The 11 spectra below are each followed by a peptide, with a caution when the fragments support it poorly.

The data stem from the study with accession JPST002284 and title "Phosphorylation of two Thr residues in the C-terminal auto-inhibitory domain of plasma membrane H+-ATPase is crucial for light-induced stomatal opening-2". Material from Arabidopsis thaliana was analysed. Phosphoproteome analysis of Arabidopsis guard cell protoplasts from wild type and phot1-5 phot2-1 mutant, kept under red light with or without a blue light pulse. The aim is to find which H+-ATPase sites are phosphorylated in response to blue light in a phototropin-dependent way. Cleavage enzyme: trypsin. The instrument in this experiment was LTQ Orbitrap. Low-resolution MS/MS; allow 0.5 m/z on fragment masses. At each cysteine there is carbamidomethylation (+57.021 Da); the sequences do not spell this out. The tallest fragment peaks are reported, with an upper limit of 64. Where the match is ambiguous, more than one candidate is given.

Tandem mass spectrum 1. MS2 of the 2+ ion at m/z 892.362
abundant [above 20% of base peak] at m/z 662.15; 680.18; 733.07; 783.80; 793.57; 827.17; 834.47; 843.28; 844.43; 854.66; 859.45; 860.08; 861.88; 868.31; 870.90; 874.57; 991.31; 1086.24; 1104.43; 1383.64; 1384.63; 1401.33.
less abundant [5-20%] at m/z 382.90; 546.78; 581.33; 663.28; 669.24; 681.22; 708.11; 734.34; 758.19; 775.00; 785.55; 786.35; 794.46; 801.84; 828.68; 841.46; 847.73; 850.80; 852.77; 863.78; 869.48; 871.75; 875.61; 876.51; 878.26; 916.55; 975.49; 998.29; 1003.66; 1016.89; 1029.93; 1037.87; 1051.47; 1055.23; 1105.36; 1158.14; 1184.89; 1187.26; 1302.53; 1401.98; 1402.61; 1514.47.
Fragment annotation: 793.57 is b8+ | 1401.33 is y12+ | 1104.43 is y9+ | 680.18 is b7+ | 991.31 is y8+ | 843.28 is precursor-H3PO4++ | 662.15 is b7-H2O+ | 733.07 is y6+ | 681.22 is b7+ iso1 | 1051.47 is b10+ | 382.90 is b4+ | 581.33 is b6+ | 1514.47 is y13+ | 794.46 is b8+ iso1
Ranking:
1. (pyro)-QGTLPTVIEEDDS(ph)SET (prob. 45%)
2. (pyro)-QGTLPTVIEEDDSS(ph)ET (prob. 40%)
The doubt is over which residue is modified.
Neutral mass: 1782.709 Da

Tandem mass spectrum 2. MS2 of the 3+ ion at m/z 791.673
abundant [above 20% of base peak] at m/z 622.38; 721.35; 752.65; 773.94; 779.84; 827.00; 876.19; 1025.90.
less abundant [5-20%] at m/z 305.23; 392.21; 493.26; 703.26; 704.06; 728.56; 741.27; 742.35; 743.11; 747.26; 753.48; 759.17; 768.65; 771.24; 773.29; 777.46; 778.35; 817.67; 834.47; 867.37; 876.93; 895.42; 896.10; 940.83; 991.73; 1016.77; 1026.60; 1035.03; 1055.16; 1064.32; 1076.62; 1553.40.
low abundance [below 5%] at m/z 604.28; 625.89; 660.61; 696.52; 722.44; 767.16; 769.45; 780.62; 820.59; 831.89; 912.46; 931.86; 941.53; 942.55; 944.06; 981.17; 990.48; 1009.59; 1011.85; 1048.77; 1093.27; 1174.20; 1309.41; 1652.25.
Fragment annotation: 827.00 is b14++ | 1025.90 is b18-H2O++ | 721.35 is y7+ | 876.19 is b15++ | 622.38 is y6+ | 759.17 is precursor-H3PO4+++ | 777.46 is b13++ | 991.73 is b17++ | 940.83 is b16++ | 1035.03 is b18++ | 392.21 is y4+ | 1076.62 is b19-H2O++ | 493.26 is y5+ | 768.65 is y15-H3PO4++ or b13-H2O++ | 1055.16 is y19-H2O++ | 895.42 is b8-NH3+ | 867.37 is b15-H2O++ | 305.23 is y3+ | 703.26 is y7-H2O+ | 1309.41 is b11+ | 912.46 is b8+ | 942.55 is b17-H3PO4++ | 722.44 is y7+ iso1 | 604.28 is y6-H2O+
Ranking:
1. VFTYDNTAS(ph)ETDEVVETSTGK (prob. 60%)
2. VFTYDNTASET(ph)DEVVETSTGK (prob. 35%)
The doubt is over which residue is modified.
Neutral mass: 2371.997 Da

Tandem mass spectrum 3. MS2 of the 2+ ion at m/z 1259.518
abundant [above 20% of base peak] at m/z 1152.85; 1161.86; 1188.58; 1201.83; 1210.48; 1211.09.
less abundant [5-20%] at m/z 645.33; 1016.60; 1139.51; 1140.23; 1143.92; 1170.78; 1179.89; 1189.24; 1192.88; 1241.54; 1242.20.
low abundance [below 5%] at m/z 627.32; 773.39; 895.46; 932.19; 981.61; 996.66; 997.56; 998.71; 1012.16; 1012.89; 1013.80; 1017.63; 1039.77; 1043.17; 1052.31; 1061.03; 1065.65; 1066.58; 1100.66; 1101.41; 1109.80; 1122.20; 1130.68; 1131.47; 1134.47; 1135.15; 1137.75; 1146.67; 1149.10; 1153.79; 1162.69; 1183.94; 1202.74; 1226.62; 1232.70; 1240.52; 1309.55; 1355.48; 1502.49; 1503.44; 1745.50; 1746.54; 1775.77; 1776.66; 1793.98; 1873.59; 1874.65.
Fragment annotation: 1210.48 is precursor-H3PO4++ | 1188.58 is y12+ | 645.33 is y7+ | 1016.60 is y10+ | 1502.49 is b13+ | 1873.59 is b16+ | 1745.50 is b15+ | 1061.03 is y20-H3PO4++ | 773.39 is y8+ | 996.66 is y19-H3PO4++ | 1874.65 is b16+ iso1 | 1017.63 is y10+ iso1 | 1355.48 is y13+ | 1746.54 is b15+ iso1 | 1503.44 is b13+ iso1
Ranking:
1. AIDEES(ph)LHTSS(ph)GDNEKPAVSSGK (prob. 80%)
2. AIDEESLHTS(ph)S(ph)GDNEKPAVSSGK (prob. 5%)
3. AIDEES(ph)LHTS(ph)SGDNEKPAVSSGK (prob. 5%)
The doubt is over which residue is modified.
Neutral mass: 2517.021 Da

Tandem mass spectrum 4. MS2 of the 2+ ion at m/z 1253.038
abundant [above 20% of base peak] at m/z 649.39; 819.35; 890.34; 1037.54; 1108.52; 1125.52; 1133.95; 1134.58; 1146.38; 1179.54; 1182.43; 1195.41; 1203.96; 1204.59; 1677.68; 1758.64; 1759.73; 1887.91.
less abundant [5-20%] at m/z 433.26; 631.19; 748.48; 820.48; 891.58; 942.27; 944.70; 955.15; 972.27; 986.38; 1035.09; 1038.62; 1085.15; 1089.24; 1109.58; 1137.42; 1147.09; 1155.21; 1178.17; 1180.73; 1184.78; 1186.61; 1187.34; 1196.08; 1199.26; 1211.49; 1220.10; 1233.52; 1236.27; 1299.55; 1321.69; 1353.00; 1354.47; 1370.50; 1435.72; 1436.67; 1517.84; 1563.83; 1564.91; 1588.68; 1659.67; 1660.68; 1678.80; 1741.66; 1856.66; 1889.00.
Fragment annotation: 649.39 is y5+ | 1108.52 is y10+ | 1037.54 is y9+ | 1203.96 is precursor-H3PO4++ | 890.34 is y8+ | 1133.95 is y21++ | 1179.54 is y11+ | 819.35 is y7+ | 1887.91 is y18+ | 1758.64 is b18-H3PO4+ | 1759.73 is b18-H3PO4+ iso1 | 1677.68 is y16+ | 944.70 is y18++ | 1889.00 is y18+ iso1 | 1370.50 is b14-H3PO4+ | 748.48 is y6+ | 1563.83 is y15+ | 1435.72 is y14+ | 1588.68 is b16-H3PO4+ | 1321.69 is y13+ | 1678.80 is y16+ iso1 | 1659.67 is b17-H3PO4+ or y16-H2O+ | 1109.58 is y10+ iso1 | 1299.55 is b13-H3PO4+ | 1180.73 is y11+ iso1 | 1436.67 is y14+ iso1 | 820.48 is y7+ iso1 | 1517.84 is b15-H3PO4+ | 1233.52 is y12-NH3+ | 1038.62 is y9+ iso1 | 1035.09 is y19++ | 1564.91 is y15+ iso1 | 1856.66 is b18+ | 942.27 is b8+ | 433.26 is y3+ | 1085.15 is y21-H3PO4++ | 631.19 is y5-H2O+ | 972.27 is b9-H3PO4+
Ranking:
1. S(ph)APTT(ph)PINQNAAAAFAAVSEEER (prob. 90%)
2. S(ph)APT(ph)TPINQNAAAAFAAVSEEER (prob. 5%)
The doubt is over which residue is modified.
Neutral mass: 2504.061 Da
Residues whose order the peaks leave open: S1-A2, P3-T4, P6-I7, S19-E20, E21-R23

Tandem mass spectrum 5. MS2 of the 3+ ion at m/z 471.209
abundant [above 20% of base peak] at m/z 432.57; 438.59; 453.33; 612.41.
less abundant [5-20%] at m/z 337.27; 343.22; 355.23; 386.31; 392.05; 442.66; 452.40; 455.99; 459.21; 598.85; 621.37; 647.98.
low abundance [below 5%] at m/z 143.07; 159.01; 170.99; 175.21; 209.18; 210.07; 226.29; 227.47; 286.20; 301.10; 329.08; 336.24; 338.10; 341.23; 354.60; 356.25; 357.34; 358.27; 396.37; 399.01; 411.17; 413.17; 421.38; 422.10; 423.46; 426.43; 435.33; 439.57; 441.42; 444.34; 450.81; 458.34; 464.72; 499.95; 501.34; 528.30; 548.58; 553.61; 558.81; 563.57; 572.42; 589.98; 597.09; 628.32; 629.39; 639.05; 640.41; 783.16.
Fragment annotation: 438.59 is precursor-H3PO4+++ | 612.41 is y10-H2O++ | 647.98 is b11++ | 598.85 is b11-H3PO4++ | 621.37 is y10++ | 442.66 is y7++ | 343.22 is y6-H3PO4++ | 572.42 is y10-H3PO4++ | 783.16 is y6+ | 528.30 is b5+ | 629.39 is b6+ | 170.99 is b2+ | 501.34 is y4-H2O+ | 548.58 is b10-H3PO4++ | 143.07 is a2+
Ranking:
1. GLDIETPS(ph)HYTV (prob. 90%)
Neutral mass: 1410.605 Da
Residues whose order the peaks leave open: G1-L2, D3-E5, P7-T11

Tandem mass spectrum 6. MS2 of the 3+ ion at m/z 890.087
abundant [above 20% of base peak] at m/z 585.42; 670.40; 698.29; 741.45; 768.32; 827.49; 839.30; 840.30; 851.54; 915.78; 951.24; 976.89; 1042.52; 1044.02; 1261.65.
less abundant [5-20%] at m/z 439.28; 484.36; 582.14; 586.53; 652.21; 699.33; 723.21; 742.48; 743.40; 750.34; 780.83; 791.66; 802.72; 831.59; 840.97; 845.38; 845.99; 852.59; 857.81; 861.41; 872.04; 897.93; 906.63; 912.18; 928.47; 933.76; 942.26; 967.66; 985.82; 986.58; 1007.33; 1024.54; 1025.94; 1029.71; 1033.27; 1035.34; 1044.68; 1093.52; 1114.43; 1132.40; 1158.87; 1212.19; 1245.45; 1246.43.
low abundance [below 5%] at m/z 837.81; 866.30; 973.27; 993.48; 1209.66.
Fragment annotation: 915.78 is y17++ | 951.24 is y18++ | 585.42 is y5+ | 1042.52 is b20++ | 741.45 is b8-H3PO4+ | 839.30 is b8+ | 698.29 is y6+ | 1261.65 is b24++ | 768.32 is b7+ | 827.49 is y7+ | 1044.02 is y20++ | 670.40 is b7-H3PO4+ | 976.89 is b19-H2O++ | 840.30 is b8+ iso1 | 484.36 is b5-H3PO4+ | 985.82 is b19++ | 928.47 is y8+ | 1212.19 is b23++ | 831.59 is y15++ | 906.63 is y17-H2O++ | 1007.33 is b10+ | 586.53 is y5+ iso1 | 1029.71 is y9+ | 742.48 is b8-H3PO4+ iso1 | 1093.52 is y21++ | 780.83 is y14++ | 582.14 is b5+ | 699.33 is y6+ iso1 | 750.34 is b7-H2O+ | 993.48 is b20-H3PO4++ | 1209.66 is b12+
Ranking:
1. AT(ph)TEVGEAPATTTEAETTELPEIVK (prob. 50%)
2. ATT(ph)EVGEAPATTTEAETTELPEIVK (prob. 45%)
The doubt is over which residue is modified.
Neutral mass: 2667.239 Da

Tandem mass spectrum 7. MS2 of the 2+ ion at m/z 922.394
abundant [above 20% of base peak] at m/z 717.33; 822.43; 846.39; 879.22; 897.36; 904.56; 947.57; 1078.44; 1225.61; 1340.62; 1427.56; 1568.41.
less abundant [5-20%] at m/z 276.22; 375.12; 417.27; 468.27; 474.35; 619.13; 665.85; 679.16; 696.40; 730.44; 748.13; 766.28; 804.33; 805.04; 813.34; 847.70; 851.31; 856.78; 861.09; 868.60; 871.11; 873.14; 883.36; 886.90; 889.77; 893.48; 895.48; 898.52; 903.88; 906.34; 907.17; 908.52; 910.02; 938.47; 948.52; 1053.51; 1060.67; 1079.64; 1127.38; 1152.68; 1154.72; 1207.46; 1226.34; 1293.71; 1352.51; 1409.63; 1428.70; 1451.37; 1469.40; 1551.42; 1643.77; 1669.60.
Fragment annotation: 947.57 is y7+ | 1078.44 is y8+ | 1225.61 is y9+ | 717.33 is y5+ | 897.36 is b8+ | 1427.56 is y11+ | 846.39 is y6+ | 1568.41 is b13+ | 822.43 is y13++ | 879.22 is b8-H2O+ | 1340.62 is y10+ | 1469.40 is b12+ | 813.34 is y13-H2O++ | 898.52 is b8+ iso1 | 1207.46 is y9-H2O+ | 276.22 is y2+ | 766.28 is b7+ | 873.14 is y14++ | 375.12 is y3+ | 1428.70 is y11+ iso1 | 474.35 is y4+ | 1127.38 is b10+ | 1352.51 is b11-H2O+ | 1409.63 is y11-H2O+ | 948.52 is y7+ iso1 | 619.13 is b6+ | 1669.60 is b14+ | 1643.77 is y13+ | 417.27 is b4+
Ranking:
1. VTSESDFMTEY(ph)VVTR (prob. 99%)
Neutral mass: 1842.773 Da
Residues whose order the peaks leave open: S3-E4

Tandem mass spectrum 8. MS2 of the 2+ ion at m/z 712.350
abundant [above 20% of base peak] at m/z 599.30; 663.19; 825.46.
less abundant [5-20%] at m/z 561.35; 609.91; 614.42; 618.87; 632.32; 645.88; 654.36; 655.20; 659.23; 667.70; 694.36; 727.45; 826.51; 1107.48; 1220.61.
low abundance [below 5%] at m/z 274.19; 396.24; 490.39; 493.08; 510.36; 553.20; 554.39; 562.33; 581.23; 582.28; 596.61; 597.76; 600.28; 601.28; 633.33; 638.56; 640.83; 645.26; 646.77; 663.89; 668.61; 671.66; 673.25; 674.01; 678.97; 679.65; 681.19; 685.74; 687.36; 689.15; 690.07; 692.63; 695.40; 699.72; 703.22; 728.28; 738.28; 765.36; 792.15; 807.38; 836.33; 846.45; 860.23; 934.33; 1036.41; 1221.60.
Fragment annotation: 825.46 is y8+ | 599.30 is y6+ | 663.19 is precursor-H3PO4++ | 1220.61 is b11+ | 694.36 is b6-H2O+ or y7-H2O+ | 614.42 is b6-H3PO4+ | 667.70 is b12++ | 727.45 is b7-H3PO4+ | 1107.48 is b10+ | 826.51 is y8+ iso1 | 600.28 is y6+ iso1 | 1036.41 is b9+ | 728.28 is b7-H3PO4+ iso1 | 1221.60 is b11+ iso1
Ranking:
1. STRSS(ph)LIPNALNA (prob. 55%)
2. STRS(ph)SLIPNALNA (prob. 20%)
3. S(ph)TRSSLIPNALNA (prob. 10%)
4. ST(ph)RSSLIPNALNA (prob. 5%)
The doubt is over which residue is modified.
Neutral mass: 1422.685 Da

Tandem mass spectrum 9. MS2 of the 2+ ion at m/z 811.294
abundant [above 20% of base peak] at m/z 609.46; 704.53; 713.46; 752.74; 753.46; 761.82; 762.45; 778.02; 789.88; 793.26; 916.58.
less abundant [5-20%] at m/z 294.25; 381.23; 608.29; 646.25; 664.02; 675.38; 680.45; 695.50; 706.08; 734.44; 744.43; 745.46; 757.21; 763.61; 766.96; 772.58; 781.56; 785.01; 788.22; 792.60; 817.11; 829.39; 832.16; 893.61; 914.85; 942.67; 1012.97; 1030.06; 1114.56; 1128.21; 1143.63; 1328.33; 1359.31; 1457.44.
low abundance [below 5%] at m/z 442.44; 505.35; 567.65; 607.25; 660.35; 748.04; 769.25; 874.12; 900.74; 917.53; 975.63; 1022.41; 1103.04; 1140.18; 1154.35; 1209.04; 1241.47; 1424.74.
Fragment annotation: 762.45 is precursor-H3PO4++ | 916.58 is y8+ | 609.46 is y5+ | 793.26 is b7+ | 608.29 is b6-H3PO4+ | 1457.44 is b13-H2O+ | 695.50 is b7-H3PO4+ | 381.23 is y3+ | 772.58 is y6+ | 1143.63 is b11-H3PO4+ | 1328.33 is b12+ | 829.39 is y7+ | 706.08 is b6+ | 294.25 is y2+ | 832.16 is b8-H2O+ | 1128.21 is b10+ | 1241.47 is b11+ | 1424.74 is y13-H3PO4+ | 917.53 is y8+ iso1
Ranking:
1. (ac)-GSS(ph)S(ph)GQSGYDLSFK (prob. 45%)
2. (ac)-GS(ph)SS(ph)GQSGYDLSFK (prob. 35%)
3. (ac)-GS(ph)S(ph)SGQSGYDLSFK (prob. 20%)
The doubt is over which residue is modified.
Neutral mass: 1620.573 Da

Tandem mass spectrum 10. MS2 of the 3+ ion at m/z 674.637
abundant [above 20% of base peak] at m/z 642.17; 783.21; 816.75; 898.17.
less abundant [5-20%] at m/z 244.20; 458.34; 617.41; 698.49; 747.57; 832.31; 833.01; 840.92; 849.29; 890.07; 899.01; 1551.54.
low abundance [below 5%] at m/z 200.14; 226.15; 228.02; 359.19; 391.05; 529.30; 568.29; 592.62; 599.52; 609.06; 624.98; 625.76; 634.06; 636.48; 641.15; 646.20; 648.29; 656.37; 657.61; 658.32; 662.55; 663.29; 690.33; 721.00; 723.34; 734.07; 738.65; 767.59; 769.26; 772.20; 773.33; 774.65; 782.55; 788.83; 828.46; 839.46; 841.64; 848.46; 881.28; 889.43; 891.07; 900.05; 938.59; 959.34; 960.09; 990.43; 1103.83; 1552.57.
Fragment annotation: 898.17 is y15++ | 816.75 is y14++ | 783.21 is b13++ or b14-H3PO4++ | 642.17 is precursor-H3PO4+++ | 890.07 is b15++ | 244.20 is y2+ | 849.29 is y15-H3PO4++ | 698.49 is b12-H3PO4++ | 747.57 is b12++ | 840.92 is b15-H3PO4++ | 458.34 is y4+ | 832.31 is b14++ | 617.41 is y10++ | 734.07 is b13-H3PO4++ | 529.30 is y5+ | 391.05 is b3+ | 624.98 is y11-H3PO4++ | 634.06 is b11-H3PO4++ | 228.02 is b2+ | 359.19 is y3+ | 226.15 is y2-H2O+
Ranking:
1. NLYGEVIGT(ph)RT(ph)EAVDPK (prob. 99%)
Neutral mass: 2020.889 Da
Residues whose order the peaks leave open: N1-L2, G4-I7, G8-E12, P16-K17

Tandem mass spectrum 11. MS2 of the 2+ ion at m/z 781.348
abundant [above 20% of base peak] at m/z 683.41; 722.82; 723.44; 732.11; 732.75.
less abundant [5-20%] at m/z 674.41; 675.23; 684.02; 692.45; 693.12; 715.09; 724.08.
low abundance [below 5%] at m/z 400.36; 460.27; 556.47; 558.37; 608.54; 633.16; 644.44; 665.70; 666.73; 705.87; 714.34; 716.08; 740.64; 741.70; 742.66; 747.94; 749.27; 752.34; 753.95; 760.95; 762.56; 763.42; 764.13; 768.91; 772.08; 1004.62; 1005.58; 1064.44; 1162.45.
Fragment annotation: 732.75 is precursor-H3PO4++ | 723.44 is y6+ | 714.34 is a6+ | 1004.62 is y9+ | 400.36 is y3+ | 460.27 is b4-H3PO4+ | 558.37 is b4+ | 644.44 is b6-H3PO4+ | 1162.45 is b10+ | 556.47 is y5+ | 1005.58 is y9+ iso1 | 1064.44 is b10-H3PO4+
Ranking:
1. SFRS(ph)PSPS(ph)GVPKR (prob. 40%)
2. SFRS(ph)PS(ph)PSGVPKR (prob. 20%)
3. S(ph)FRSPS(ph)PSGVPKR (prob. 15%)
4. S(ph)FRSPSPS(ph)GVPKR (prob. 15%)
The doubt is over which residue is modified.
Neutral mass: 1560.681 Da